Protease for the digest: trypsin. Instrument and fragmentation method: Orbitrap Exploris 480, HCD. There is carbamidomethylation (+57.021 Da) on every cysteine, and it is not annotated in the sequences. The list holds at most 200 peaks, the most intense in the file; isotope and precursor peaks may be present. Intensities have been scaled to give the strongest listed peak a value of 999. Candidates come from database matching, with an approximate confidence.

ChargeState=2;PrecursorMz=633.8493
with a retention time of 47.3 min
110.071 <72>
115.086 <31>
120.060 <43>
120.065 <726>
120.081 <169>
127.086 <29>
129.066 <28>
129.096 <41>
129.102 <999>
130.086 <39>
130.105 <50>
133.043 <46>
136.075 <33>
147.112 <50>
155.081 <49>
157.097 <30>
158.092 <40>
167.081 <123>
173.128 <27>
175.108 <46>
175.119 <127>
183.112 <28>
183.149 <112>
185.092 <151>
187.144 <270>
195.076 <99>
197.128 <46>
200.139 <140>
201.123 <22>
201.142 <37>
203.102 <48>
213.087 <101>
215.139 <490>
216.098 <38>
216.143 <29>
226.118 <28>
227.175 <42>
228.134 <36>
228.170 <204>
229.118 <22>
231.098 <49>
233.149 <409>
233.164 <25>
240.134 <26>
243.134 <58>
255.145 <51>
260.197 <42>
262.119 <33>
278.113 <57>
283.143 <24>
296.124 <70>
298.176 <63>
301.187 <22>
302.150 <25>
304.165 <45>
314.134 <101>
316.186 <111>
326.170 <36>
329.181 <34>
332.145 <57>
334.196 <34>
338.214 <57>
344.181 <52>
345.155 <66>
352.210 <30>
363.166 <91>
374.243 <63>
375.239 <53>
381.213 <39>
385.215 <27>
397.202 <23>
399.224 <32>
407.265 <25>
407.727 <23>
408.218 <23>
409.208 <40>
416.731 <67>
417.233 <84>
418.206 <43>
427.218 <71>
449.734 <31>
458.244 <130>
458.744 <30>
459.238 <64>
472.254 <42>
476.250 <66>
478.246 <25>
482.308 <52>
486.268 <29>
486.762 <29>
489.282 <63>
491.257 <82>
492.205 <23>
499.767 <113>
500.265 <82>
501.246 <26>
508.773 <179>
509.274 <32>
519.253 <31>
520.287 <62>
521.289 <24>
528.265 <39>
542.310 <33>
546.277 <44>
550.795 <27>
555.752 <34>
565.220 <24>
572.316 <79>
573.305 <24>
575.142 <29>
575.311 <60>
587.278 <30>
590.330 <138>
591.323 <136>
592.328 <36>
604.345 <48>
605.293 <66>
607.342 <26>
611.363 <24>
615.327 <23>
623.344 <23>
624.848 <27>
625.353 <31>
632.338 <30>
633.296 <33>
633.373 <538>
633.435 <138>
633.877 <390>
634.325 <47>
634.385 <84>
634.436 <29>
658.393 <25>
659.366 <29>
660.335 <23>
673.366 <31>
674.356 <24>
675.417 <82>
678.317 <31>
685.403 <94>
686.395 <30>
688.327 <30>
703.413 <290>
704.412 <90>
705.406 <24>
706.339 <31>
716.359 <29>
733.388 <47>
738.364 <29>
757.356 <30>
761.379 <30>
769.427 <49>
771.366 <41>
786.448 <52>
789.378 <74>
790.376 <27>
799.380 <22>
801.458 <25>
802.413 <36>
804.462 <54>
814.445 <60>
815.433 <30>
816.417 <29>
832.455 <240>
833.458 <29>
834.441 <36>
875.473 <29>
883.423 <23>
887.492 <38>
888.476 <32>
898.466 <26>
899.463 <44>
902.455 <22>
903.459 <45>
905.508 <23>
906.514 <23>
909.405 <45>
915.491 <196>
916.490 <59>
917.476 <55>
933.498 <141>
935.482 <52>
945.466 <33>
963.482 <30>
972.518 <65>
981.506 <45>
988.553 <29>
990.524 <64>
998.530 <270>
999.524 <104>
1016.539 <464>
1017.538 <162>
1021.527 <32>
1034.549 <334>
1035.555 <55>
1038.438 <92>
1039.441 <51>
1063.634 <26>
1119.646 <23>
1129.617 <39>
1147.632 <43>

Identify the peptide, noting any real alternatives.
VKFNTIETTLT (confidence 99%)

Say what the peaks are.
120.07 (y1), 120.08 (imm(F)), 175.11 (int TT-CO), 185.09 (int TT-H2O), 203.10 (int TT), 213.09 (int ET-H2O), 215.14 (y2-H2O), 216.10 (int NT), 216.14 (y2-H2O 13C), 228.17 (b2), 231.10 (int ET), 233.15 (y2), 243.13 (int IE), 262.12 (int FN), 314.13 (int ETT-H2O), 316.19 (y3-H2O), 326.17 (int TIE-H2O), 329.18 (int NTI), 332.15 (int ETT), 334.20 (y3), 344.18 (int TIE), 345.16 (int FNT-H2O), 352.21 (b6++), 363.17 (int FNT), 375.24 (b3), 407.73 (b7-H2O++), 408.22 (b7-NH3++), 416.73 (b7++), 417.23 (y4-H2O), 472.25 (b4-NH3), 476.25 (int FNTI), 489.28 (b4), 491.26 (int KFNT), 508.77 (b9-H2O++), 509.27 (b9-H2O++ 13C), 546.28 (y5-H2O), 572.32 (b5-H2O), 573.31 (b5-NH3), 575.31 (y10-H2O++), 590.33 (b5), 624.85 (precursor-H2O++), 625.35 (precursor-H2O++ 13C), 659.37 (y6-H2O), 675.42 (a6), 685.40 (b6-H2O), 703.41 (b6), 704.41 (b6 13C), 804.46 (a7), 814.45 (b7-H2O), 815.43 (b7-NH3), 832.46 (b7), 833.46 (b7 13C), 905.51 (a8), 906.51 (a8 13C), 915.49 (b8-H2O), 916.49 (b8-H2O 13C), 933.50 (b8), 1016.54 (b9-H2O), 1017.54 (b9-H2O 13C), 1021.53 (y9-H2O), 1034.55 (b9), 1035.56 (b9 13C), 1119.65 (a10), 1129.62 (b10-H2O), 1147.63 (b10)

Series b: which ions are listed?
b2, b3, b4, b5, b6, b7, b8, b9 and b10.

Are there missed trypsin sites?
Missed cleavages: 1; C-terminal to K2.

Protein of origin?
Cruciferin BnC1 (BnC1, P33523, Brassica napus), residues 464 to 474 (shared; other genes: 14).

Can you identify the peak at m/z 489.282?
That's b4 at m/z 489.282, in other words the first 4 residues (VKFN), charge 1+.